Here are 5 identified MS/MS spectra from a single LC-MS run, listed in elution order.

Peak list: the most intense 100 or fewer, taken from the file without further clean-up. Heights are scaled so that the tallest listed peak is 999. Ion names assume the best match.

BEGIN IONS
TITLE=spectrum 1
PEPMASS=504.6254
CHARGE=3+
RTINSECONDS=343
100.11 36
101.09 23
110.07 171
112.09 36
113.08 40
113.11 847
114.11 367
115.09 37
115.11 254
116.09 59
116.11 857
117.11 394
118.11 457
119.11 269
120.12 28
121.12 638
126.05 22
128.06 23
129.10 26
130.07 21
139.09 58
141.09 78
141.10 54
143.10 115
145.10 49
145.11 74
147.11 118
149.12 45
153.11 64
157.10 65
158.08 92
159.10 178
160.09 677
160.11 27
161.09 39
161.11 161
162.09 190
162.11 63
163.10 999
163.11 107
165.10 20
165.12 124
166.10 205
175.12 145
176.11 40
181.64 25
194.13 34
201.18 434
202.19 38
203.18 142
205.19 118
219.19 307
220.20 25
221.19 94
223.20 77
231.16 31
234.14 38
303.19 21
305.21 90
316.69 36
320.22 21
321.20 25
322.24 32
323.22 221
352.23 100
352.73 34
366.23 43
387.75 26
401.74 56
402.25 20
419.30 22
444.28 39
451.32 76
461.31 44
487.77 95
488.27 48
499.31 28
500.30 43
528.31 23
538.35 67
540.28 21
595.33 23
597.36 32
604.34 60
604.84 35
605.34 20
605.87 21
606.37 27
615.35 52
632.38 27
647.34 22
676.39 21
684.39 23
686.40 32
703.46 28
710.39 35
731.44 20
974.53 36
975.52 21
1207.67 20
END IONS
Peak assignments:
451.32 y1
538.35 y2
710.39 y4
461.31 b1
231.16 b1++
632.38 b3
316.69 b3++
731.44 b4
366.23 b4++
401.74 b5++
974.53 b7
487.77 b7++
615.35 b3-NH3
112.09 R-NH3 immonium
305.21 intact tag
113.11 tag reporter
114.11 tag reporter
115.11 tag reporter
116.11 tag reporter
117.11 tag reporter
118.11 tag reporter
119.11 tag reporter
120.12 tag reporter
121.12 tag reporter
402.25 b5++ isotope
488.27 b7++ isotope
Proposed sequence: (itraq8)-RGNVAGDSK(itraq8)
Chance of being right: 90%
Mods: an iTRAQ 8-plex tag on the N-terminus and an iTRAQ 8-plex tag on K9; Elemental formula: C49[13C]14H110N20[15N]2O20; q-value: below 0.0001

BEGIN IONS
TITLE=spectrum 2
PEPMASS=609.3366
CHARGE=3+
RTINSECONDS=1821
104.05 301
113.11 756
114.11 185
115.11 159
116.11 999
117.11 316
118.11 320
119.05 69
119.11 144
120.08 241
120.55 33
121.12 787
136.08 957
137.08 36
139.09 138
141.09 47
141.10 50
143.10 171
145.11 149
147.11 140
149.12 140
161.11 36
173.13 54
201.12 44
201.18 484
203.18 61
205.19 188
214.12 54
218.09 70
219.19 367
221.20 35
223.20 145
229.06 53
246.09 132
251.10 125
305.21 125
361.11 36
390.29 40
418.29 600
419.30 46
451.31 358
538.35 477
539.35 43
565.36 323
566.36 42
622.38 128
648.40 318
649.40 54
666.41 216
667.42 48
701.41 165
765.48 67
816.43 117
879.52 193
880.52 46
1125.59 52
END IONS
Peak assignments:
451.31 y1
538.35 y2
701.41 y3
816.43 y4
418.29 b1
565.36 b2
666.41 b3
765.48 b4
879.52 b5
1125.59 b7
648.40 b3-H2O
390.29 a1
173.13 int(TV-CO)
201.12 int(TV)
214.12 int(VN)
218.09 int(NM-CO)
246.09 int(NM)
251.10 int(YS)
361.11 int(NMD)
104.05 M immonium
136.08 Y immonium
305.21 intact tag
113.11 tag reporter
114.11 tag reporter
115.11 tag reporter
116.11 tag reporter
117.11 tag reporter
118.11 tag reporter
119.11 tag reporter
121.12 tag reporter
137.08 Y immonium isotope
419.30 b1 isotope
539.35 y2 isotope
649.40 b3-H2O isotope
667.42 b3 isotope
880.52 b5 isotope
Proposed sequence: (itraq8)-LFTVNMDYSK(itraq8)
Chance of being right: 99%
Mods: an iTRAQ 8-plex tag on the N-terminus and an iTRAQ 8-plex tag on K10; Elemental formula: C69[13C]14H132N18[15N]2O23S; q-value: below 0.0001

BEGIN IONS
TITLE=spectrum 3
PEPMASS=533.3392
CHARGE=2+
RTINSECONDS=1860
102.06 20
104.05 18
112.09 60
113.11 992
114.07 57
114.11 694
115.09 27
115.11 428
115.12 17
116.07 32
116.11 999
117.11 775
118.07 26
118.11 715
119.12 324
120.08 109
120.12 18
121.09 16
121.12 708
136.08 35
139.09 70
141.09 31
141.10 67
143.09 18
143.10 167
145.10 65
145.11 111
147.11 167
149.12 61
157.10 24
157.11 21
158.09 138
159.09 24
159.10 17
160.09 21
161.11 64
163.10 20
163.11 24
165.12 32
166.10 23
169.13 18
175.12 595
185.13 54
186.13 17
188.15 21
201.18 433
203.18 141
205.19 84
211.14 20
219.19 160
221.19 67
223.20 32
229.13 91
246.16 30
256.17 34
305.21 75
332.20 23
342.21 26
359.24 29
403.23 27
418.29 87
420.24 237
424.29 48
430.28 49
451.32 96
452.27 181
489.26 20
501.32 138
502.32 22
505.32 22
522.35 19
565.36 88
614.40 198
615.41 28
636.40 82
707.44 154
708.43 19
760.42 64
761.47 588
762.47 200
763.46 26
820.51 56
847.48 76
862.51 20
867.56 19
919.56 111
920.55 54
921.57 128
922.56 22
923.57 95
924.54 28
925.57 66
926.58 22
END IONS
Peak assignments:
175.12 y1
246.16 y2
359.24 y3
430.28 y4
501.32 y5
614.40 y6
565.36 b2
636.40 b3
707.44 b4
157.11 y1-H2O
158.09 y1-NH3
229.13 y2-NH3
342.21 y3-NH3
424.29 a1
256.17 int(LAA)
112.09 R-NH3 immonium
113.11 tag reporter
114.11 tag reporter
115.11 tag reporter
115.12 tag reporter
116.11 tag reporter
117.11 tag reporter
118.11 tag reporter
119.12 tag reporter
120.12 tag reporter
121.12 tag reporter
502.32 y5 isotope
615.41 y6 isotope
Proposed sequence: (itraq8)-FLAALAR
Chance of being right: 99%
Mods: an iTRAQ 8-plex tag on the N-terminus; Elemental formula: C43[13C]7H84N13[15N]O11; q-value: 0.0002

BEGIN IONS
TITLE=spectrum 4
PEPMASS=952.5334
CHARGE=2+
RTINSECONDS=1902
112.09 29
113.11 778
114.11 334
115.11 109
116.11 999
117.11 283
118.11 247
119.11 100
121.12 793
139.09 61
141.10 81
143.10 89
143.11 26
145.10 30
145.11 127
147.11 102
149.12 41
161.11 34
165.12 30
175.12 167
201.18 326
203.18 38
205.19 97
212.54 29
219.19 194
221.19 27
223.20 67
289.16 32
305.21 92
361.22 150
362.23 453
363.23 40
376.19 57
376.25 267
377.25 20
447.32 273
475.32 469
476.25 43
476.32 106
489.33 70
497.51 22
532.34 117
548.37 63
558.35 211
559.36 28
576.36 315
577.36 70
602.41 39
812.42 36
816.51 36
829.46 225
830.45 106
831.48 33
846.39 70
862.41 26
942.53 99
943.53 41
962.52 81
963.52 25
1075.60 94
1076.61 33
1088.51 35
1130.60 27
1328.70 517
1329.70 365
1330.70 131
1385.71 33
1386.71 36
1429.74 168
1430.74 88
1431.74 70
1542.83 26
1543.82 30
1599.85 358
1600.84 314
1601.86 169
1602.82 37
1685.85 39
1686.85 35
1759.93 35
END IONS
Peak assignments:
175.12 y1
289.16 y3
376.19 y4
829.46 y9
942.53 y10
1130.60 y12
1328.70 y14
1429.74 y15
1542.83 y16
362.23 b1
475.32 b2
576.36 b3
831.48 b6
962.52 b7
1075.60 b8
812.42 y9-NH3
558.35 b3-H2O
447.32 a2
548.37 a3
112.09 R-NH3 immonium
305.21 intact tag
113.11 tag reporter
114.11 tag reporter
115.11 tag reporter
116.11 tag reporter
117.11 tag reporter
118.11 tag reporter
119.11 tag reporter
121.12 tag reporter
363.23 b1 isotope
476.32 b2 isotope
559.36 b3-H2O isotope
577.36 b3 isotope
830.45 y9 isotope
943.53 y10 isotope
963.52 b7 isotope
1076.61 b8 isotope
1329.70 y14 isotope
1330.70 y14 2nd isotope
1430.74 y15 isotope
1431.74 y15 2nd isotope
Proposed sequence: (itraq8)-GLTPTGMLPSGVLSGGR
Chance of being right: 99%
Mods: an iTRAQ 8-plex tag on the N-terminus; Elemental formula: C75[13C]7H142N23[15N]O25S; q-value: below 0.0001

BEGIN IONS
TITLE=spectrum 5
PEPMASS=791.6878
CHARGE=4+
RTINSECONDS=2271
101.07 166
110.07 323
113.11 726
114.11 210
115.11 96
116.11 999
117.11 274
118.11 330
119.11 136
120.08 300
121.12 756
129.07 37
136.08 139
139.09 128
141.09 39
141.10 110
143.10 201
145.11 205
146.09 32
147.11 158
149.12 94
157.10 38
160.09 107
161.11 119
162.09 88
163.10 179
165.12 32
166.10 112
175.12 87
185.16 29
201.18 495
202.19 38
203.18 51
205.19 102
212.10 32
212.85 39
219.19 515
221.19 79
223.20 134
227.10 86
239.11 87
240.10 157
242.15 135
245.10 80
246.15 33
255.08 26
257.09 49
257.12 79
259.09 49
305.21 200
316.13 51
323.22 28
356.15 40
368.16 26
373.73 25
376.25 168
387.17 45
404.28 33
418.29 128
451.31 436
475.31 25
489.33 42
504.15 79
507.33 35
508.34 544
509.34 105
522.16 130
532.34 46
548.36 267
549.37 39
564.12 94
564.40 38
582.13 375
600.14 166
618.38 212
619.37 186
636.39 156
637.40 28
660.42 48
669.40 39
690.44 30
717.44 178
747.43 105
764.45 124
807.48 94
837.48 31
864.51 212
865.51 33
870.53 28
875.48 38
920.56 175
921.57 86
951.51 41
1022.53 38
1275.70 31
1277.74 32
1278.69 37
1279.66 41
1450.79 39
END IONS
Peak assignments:
451.31 y1
508.34 y2
636.39 y3
764.45 y4
376.25 b1
489.33 b2
618.38 b3
717.44 b4
864.51 b5
1450.79 b11
951.51 b15++
747.43 y4-NH3
875.48 y5-NH3
101.07 Q immonium
110.07 H immonium
305.21 intact tag
113.11 tag reporter
114.11 tag reporter
115.11 tag reporter
116.11 tag reporter
117.11 tag reporter
118.11 tag reporter
119.11 tag reporter
121.12 tag reporter
509.34 y2 isotope
637.40 y3 isotope
865.51 b5 isotope
Proposed sequence: (itraq8)-ALEVFPEFAAAHSNLASVLQQQGK(itraq8)
Chance of being right: 90%
Mods: an iTRAQ 8-plex tag on the N-terminus and an iTRAQ 8-plex tag on K24; Elemental formula: C129[13C]14H227N37[15N]2O41; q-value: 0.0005

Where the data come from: Species: Acanthochromis polyacanthus. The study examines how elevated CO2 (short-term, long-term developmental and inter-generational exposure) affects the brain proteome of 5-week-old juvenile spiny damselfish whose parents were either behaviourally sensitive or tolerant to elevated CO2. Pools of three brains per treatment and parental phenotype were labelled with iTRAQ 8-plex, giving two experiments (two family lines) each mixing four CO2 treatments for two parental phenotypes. Whole brain proteins from AllPrep flow-through, acetone precipitated, urea lysis, trypsin digestion, Sep-Pak desalting, iTRAQ 8-plex labelling of pooled samples, SCX fractionation into 15 fractions, nanoLC-MS/MS on Q Exactive HF, positive mode, top-10 HCD, three technical replicates. The sample: material: whole brain; time: juvenile, 5 weeks old; extract: protein, tryptic peptides, SCX fractionated; mixed channels: control and elevated CO2 (short-term, long-term, inter-generational) for sensitive and tolerant parental phenotypes. The digestion used trypsin. For these measurements the instrument was Q Exactive HF.